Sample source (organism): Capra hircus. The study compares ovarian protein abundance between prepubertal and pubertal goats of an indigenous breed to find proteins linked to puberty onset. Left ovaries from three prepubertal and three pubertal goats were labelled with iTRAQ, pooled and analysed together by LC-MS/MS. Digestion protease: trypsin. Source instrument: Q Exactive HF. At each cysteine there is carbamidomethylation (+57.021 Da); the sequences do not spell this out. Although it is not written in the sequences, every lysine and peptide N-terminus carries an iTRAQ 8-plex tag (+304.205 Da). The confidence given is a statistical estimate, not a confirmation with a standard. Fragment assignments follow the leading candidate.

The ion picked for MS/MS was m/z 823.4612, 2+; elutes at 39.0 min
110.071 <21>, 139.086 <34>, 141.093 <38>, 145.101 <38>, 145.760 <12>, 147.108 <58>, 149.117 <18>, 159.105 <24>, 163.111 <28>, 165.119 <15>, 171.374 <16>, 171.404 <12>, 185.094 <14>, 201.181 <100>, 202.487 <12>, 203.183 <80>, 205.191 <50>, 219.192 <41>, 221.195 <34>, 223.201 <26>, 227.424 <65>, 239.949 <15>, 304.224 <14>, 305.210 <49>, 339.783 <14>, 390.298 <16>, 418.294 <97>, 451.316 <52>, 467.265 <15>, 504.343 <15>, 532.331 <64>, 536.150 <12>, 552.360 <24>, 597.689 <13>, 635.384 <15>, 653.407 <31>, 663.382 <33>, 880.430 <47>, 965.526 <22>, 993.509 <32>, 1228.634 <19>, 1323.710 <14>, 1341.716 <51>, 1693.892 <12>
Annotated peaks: b1 418.294, b2 532.331, y1 451.316, intact tag 305.210, b5 880.430, b3 663.382, b6 993.509, y3 653.407, y2 552.360, y6-H2O 965.526, y8 1228.634, a1 390.298, a2 504.343, a3 635.384
Best hit: INMCGLTTK
How sure: 0.99
Modifications: only the fixed ones; Elemental formula: C56[13C]14H124N18[15N]2O20S2; Precursor error: -4.5 ppm; Bonds covered: 7 of 8; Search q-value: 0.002; Protein: Aspartate aminotransferase (A0A8C2S9H1); Location: 388-396; Organism: Capra hircus